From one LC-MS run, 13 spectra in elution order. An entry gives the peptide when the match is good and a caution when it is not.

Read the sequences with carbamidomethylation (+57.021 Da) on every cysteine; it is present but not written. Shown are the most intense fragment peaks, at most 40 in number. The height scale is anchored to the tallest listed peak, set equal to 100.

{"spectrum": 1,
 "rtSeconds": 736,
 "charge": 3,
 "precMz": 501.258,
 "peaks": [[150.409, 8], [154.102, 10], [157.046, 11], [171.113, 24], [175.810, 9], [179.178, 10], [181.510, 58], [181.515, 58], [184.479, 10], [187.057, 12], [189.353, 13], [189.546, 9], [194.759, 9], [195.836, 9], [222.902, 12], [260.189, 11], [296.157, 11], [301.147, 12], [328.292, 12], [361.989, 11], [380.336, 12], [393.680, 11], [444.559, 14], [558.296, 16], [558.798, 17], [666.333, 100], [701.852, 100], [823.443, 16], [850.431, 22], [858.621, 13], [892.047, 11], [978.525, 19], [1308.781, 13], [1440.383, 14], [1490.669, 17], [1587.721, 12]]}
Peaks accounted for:
850.431: y7
978.525: y8 +K
558.296: y9++ +H
666.333: y11++ +SE
444.559: y11+++
701.852: y12++ +A
171.113: b2 +VA
558.798: y9++ iso1
Assignment: VASEHKDFEAQLK
Certainty: 0.90
Also possible: nothing close
Modified residues: none
Elemental formula: C66H104N18O22
Monoisotopic mass: 1500.7573 Da
Bonds covered: 5 of 12
Order not fixed by the main ion series: S3-E4, D7-K13

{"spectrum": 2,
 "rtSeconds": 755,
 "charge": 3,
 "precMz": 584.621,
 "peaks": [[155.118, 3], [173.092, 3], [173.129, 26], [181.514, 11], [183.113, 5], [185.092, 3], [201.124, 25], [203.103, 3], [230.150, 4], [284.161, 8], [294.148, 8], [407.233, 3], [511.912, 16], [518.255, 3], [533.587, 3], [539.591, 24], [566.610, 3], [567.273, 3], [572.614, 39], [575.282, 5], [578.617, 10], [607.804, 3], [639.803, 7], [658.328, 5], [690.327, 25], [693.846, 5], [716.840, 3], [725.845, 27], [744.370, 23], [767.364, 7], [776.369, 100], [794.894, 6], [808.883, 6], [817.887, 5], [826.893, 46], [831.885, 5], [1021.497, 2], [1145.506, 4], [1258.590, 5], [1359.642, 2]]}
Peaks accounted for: no assignments
Assignment: unassigned

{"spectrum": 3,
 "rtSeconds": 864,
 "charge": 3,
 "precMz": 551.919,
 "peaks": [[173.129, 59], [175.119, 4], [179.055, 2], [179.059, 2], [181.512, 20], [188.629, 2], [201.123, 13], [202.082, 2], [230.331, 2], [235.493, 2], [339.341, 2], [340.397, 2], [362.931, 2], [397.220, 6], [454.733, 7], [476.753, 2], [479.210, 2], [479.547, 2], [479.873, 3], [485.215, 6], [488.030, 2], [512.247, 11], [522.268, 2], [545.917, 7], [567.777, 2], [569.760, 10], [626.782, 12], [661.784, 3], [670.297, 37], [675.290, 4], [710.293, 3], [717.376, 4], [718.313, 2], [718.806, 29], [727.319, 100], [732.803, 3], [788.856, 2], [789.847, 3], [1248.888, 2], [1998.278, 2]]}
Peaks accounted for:
175.119: y1 +R
397.220: y6++
454.733: y7++ +D
512.247: y8++ +D
569.760: y9++ +D
626.782: y10++ +N
670.297: y11++ +S
727.319: y12++ +N
485.215: y12+++
201.123: b2 +SL
661.784: y11-NH3++
718.313: y12-H2O++
718.806: y12-NH3++
173.129: a2
545.917: prec-H2O+++
202.082: internal NS
Assignment: SLNSNDDDEFRVSR
Certainty: 0.99
Also possible: nothing close
Modified residues: none
Elemental formula: C66H104N22O28
Monoisotopic mass: 1652.7390 Da
Bonds covered: 8 of 13
Order not fixed by the main ion series: S1-L2, E9-S13

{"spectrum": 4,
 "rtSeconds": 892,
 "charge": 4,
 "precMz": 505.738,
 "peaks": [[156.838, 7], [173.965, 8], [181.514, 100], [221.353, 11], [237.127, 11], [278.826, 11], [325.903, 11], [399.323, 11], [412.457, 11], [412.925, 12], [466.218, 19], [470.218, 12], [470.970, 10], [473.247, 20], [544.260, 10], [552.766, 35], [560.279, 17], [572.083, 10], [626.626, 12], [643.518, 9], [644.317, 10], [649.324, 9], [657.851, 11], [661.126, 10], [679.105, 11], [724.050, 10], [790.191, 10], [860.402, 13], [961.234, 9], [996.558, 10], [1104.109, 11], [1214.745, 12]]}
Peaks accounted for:
473.247: y4
237.127: y4++
560.279: y5 +S
860.402: y7 +YH
552.766: y9++ +PF
626.626: y16+++
470.218: y16++++
Assignment: AAPFGNKDDPFYHSPSNR
Certainty: 0.90
Also possible: nothing close
Modified residues: none
Elemental formula: C90H126N26O28
Monoisotopic mass: 2018.9235 Da
Bonds covered: 5 of 17
Order not fixed by the main ion series: P3-D9, P10-F11, Y12-H13, P15-R18

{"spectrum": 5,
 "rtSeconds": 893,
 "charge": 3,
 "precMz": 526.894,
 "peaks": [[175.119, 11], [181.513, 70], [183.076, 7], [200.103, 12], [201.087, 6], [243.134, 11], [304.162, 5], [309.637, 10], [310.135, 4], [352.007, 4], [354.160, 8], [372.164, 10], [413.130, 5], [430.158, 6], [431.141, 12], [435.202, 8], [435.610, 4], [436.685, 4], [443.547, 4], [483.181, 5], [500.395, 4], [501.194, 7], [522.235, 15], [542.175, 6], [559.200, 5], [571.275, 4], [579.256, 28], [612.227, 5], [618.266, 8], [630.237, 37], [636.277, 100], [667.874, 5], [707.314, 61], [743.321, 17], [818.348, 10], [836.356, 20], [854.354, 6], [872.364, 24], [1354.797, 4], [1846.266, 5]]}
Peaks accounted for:
175.119: y1 +R
304.162: y2 +E
435.202: y3 +M
522.235: y4 +S
579.256: y5 +G
636.277: y6 +G
707.314: y7 +A
354.160: y7++
836.356: y8 +E
200.103: b2 +AQ
430.158: b4 +DD
501.194: b5 +A
630.237: b6 +E
743.321: b7 +L
872.364: b8 +E
618.266: y6-H2O
309.637: y6-H2O++
818.348: y8-H2O
183.076: b2-NH3
413.130: b4-NH3
483.181: b5-H2O
612.227: b6-H2O
854.354: b8-H2O
201.087: internal AE
243.134: internal EL
431.141: internal DDAE
Assignment: AQDDAELEAGGSMER
Certainty: 0.99
Also possible: nothing close
Modified residues: none
Elemental formula: C61H99N19O28S
Monoisotopic mass: 1577.6628 Da
Bonds covered: 12 of 14
Order not fixed by the main ion series: A1-Q2

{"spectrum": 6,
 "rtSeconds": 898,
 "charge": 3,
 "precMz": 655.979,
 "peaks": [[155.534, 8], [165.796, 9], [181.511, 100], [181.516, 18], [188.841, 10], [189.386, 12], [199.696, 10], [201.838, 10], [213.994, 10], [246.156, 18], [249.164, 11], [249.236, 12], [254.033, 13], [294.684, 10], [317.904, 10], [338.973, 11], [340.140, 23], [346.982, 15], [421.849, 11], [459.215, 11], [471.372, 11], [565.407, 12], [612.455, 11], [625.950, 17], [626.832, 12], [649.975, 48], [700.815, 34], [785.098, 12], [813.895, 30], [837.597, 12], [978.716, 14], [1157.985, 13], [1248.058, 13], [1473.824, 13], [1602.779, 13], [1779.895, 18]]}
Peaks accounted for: no assignments
Assignment: unidentified

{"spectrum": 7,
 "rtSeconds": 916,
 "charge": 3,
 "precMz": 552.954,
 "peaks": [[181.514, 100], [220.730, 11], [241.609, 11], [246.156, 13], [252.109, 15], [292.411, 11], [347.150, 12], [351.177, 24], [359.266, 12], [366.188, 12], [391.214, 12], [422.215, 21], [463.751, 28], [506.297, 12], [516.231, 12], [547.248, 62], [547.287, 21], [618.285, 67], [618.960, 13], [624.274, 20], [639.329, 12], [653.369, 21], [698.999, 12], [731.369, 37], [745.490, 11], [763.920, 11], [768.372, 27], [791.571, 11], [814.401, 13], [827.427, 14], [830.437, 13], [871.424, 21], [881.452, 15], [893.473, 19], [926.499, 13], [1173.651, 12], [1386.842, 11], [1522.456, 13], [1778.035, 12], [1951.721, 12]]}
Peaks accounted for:
246.156: y2 +AR
547.248: y5 +GDE
618.285: y6 +A
731.369: y7 +L
366.188: y7++
830.437: y8 +V
827.427: b7
926.499: b8 +V
463.751: b8++
547.287: prec-NH3+++
Assignment: QAEKQLEVLAGDEAR
Certainty: 0.90
Also possible: nothing close
Modified residues: none
Elemental formula: C69H117N21O26
Monoisotopic mass: 1655.8479 Da
Bonds covered: 5 of 14
Order not fixed by the main ion series: Q1-E7, G11-E13, A14-R15

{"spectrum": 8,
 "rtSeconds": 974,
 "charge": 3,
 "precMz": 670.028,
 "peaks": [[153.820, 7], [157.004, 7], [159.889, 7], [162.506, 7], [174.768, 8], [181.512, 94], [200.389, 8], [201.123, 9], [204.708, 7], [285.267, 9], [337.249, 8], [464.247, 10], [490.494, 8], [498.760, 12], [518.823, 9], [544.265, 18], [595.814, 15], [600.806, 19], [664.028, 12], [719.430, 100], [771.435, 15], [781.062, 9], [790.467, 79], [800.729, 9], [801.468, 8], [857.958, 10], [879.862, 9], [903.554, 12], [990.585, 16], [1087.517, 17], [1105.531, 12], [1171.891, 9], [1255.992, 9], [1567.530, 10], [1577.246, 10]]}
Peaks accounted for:
719.430: y7
790.467: y8 +A
903.554: y9 +L
990.585: y10 +S
771.435: b9
1105.531: b12 +SCS
1087.517: b12-H2O
544.265: b12-H2O++
600.806: b13-H2O++
664.028: prec-H2O+++
201.123: internal SL
Assignment: AGTTAKGLASCSLAGTTLTVK
Certainty: 0.90
Also possible: nothing close
Modified residues: only the fixed ones
Elemental formula: C84H150N24O30S
Monoisotopic mass: 2007.0670 Da
Bonds covered: 5 of 20
Order not fixed by the main ion series: A1-A9, S10-C11, G15-K21

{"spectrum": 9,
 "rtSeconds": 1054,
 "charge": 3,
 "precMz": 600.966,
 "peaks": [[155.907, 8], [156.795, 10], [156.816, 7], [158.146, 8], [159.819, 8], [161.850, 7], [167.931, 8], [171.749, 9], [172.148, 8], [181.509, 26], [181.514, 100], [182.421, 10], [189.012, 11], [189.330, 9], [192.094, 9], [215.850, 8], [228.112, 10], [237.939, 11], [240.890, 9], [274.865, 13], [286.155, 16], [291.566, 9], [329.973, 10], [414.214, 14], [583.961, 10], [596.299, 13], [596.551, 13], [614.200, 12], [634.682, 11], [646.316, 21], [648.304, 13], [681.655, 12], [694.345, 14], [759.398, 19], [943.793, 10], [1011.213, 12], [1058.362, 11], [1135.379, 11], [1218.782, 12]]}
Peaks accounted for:
646.316: y5
759.398: y6 +I
694.345: y13++
286.155: b2 +VW
414.214: b3 +Q
Assignment: VWQPTSGQSAIDQDIR
Certainty: 0.90
Also possible: nothing close
Modified residues: none
Elemental formula: C77H121N23O27
Monoisotopic mass: 1799.8802 Da
Bonds covered: 4 of 15
Order not fixed by the main ion series: V1-W2, P4-A10, D12-R16

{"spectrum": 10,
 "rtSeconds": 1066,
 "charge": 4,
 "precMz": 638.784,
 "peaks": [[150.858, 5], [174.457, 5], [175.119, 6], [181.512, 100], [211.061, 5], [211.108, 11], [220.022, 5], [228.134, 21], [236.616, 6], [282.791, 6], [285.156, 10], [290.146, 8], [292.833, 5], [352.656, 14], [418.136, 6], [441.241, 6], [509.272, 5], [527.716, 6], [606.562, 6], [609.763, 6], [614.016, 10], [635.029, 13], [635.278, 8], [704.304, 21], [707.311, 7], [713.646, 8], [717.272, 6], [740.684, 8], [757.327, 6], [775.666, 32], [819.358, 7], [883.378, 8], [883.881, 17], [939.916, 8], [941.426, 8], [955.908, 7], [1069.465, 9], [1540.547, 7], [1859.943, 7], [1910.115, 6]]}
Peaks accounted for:
175.119: y1 +R
290.146: y2 +D
704.304: y6
352.656: y6++
883.378: y14++
939.916: y15++ +L
775.666: y19+++
614.016: y20++++ +Q
228.134: b2 +VQ
285.156: b3 +G
211.108: b2-NH3
Assignment: VQGMEELEEDM(ox)HYKLPAMDDR
Certainty: 0.90
Also possible: nothing close
Modified residues: oxidation on M11
Elemental formula: C106H166N28O39S3
Monoisotopic mass: 2551.1029 Da
Bonds covered: 8 of 20
Order not fixed by the main ion series: M4-E6, E8-L15, P16-D19

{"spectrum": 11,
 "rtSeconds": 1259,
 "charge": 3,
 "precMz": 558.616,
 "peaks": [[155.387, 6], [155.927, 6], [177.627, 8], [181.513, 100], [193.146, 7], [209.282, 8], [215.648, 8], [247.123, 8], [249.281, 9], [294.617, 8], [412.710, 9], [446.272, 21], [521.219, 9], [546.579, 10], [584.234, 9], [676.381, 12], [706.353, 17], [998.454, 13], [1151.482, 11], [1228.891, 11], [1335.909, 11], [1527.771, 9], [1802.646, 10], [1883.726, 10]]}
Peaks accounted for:
446.272: y4
676.381: y6 +VM
706.353: b6
998.454: b8 +YE
Assignment: TRGLDYYEVMGLTR
Certainty: 0.60
Also possible: nothing close

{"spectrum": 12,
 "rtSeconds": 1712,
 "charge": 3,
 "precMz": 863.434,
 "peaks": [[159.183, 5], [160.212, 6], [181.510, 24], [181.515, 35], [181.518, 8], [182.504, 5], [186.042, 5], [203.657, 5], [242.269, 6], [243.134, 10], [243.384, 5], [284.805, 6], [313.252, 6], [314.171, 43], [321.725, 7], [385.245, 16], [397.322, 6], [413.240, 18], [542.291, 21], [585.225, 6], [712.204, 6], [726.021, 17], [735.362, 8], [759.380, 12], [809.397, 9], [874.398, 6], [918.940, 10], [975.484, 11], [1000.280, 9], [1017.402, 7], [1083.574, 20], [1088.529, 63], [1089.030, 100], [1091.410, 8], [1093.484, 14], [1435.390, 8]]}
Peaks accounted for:
1083.574: y9
542.291: y9++
735.362: y13++
918.940: y16++ +GYF
975.484: y17++ +L
1088.529: y19++ +PE
243.134: b2 +LE
314.171: b3 +A
413.240: b4 +V
385.245: a4
1089.030: y19++ iso1
Assignment: LEAVPELGYFPSSDPPRGEVCIR
Certainty: 0.90
Also possible: nothing close
Modified residues: only the fixed ones
Elemental formula: C115H178N30O36S
Monoisotopic mass: 2587.2741 Da
Bonds covered: 7 of 22
Order not fixed by the main ion series: L1-E2, P5-E6, G8-F10, P11-D14, P15-R23

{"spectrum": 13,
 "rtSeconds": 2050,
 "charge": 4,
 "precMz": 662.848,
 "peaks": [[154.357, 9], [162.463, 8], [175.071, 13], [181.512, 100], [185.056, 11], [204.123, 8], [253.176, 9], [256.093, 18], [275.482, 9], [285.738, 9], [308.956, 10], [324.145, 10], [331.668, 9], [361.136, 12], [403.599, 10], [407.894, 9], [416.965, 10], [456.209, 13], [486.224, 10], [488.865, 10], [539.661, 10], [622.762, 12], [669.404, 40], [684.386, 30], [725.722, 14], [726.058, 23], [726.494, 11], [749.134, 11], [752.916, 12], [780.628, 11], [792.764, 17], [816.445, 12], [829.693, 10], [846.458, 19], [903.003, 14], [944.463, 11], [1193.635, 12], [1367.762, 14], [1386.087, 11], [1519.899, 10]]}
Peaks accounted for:
669.404: y6
1367.762: y13
684.386: y13++
752.916: y14++ +H
725.722: y19+++
361.136: b4
185.056: b2-H2O
256.093: b3-H2O
456.209: b5-H2O
175.071: a2
726.058: y19+++ iso1
Assignment: DSASLEELIWHPSDTAVKPIVANR
Certainty: 0.60
Also possible: nothing close

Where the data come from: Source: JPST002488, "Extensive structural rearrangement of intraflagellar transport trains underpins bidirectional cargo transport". Species sampled: Chlamydomonas reinhardtii. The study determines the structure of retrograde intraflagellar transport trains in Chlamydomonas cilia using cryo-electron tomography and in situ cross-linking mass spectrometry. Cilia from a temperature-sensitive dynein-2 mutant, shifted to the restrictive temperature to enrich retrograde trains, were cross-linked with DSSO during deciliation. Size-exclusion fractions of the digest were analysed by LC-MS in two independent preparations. Experimental condition: strain: CC-4422 (dhc1b-3, mt+); genotype: dhc1b-3 temperature-sensitive dynein-2 heavy chain mutant; material: cilia; treatment: 34 °C for 10 hours, in situ DSSO cross-linking; medium: Tris-acetate-phosphate (TAP); extract: DSSO cross-linked peptides, size exclusion chromatography fraction; fraction: SEC A2. The digesting enzyme was trypsin. Analysis was carried out on Orbitrap Eclipse.